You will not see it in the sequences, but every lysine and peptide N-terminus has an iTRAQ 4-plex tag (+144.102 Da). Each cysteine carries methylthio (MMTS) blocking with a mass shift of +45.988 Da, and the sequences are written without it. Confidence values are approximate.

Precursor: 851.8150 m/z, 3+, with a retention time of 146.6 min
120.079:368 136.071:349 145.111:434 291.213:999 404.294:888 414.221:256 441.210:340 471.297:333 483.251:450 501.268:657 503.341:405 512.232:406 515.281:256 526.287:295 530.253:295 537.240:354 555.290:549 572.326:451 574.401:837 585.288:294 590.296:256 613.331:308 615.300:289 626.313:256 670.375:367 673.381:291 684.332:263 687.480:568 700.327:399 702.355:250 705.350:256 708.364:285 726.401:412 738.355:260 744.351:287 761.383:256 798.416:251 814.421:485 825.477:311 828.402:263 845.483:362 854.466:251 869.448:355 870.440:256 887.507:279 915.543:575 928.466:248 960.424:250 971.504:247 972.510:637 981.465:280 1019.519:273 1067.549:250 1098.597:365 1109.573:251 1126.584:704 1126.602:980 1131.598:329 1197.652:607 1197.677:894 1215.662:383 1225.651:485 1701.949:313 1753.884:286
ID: VGRDEITGPGVLNDADIIAVLK - 90%
PTMs: only the fixed ones | Mass error: -7.3 ppm | Backbone bonds with an ion: 9 of 21 | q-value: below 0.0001 | Protein: DNA-directed RNA polymerase subunit beta (rpoB, B5ELX2) | Observed mass: 2552.423 Da
Peak identities: 291.213 -> y1 | 404.294 -> y2 | 526.287 -> b9-H2O++ | 555.290 -> b4-NH3 | 572.326 -> b4 | 574.401 -> y4 | 613.331 -> b11++ | 684.332 -> b5-NH3 | 687.480 -> y5 | 972.510 -> b8 | 1098.597 -> a10 | 1109.573 -> b10-NH3 | 1126.602 -> b10 | 1197.677 -> y10-H2O | 1225.651 -> b11 | 1753.884 -> b16

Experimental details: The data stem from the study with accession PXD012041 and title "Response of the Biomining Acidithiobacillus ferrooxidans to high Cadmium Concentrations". Sample organism: Acidithiobacillus ferrooxidans ATCC 53993. Experimental condition: strain: ATCC 53993; material: cells; itraq mix: control (114), adapted to 100 mM CdSO4 (115), 60 min shock in 75 mM CdSO4 (116). Digestion enzyme: trypsin. The experiment used TripleTOF 5600 as its mass spectrometer.